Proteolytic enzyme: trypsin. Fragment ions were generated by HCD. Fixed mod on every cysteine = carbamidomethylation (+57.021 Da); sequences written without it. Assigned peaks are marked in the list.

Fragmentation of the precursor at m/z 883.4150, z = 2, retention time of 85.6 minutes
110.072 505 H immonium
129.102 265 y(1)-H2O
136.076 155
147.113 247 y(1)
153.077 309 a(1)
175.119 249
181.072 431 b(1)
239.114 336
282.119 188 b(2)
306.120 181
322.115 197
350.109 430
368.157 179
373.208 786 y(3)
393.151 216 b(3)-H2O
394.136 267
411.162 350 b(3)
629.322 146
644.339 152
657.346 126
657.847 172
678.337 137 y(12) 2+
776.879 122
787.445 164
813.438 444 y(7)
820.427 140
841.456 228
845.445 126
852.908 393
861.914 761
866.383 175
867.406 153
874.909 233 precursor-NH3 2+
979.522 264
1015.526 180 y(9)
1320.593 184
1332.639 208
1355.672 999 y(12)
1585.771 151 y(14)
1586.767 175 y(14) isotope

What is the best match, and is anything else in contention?
(+43.01)-HTEPNETTPLTEPEK, probability 0.99

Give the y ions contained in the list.
y1, y3, y7, y9, y12 and y14.

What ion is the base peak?
m/z: 1355.672 | Ion: y(12) | Description: the last 12 residues (PNETTPLTEPEK), charge 1+

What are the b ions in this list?
b1, b2 and b3.

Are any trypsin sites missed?
There are none.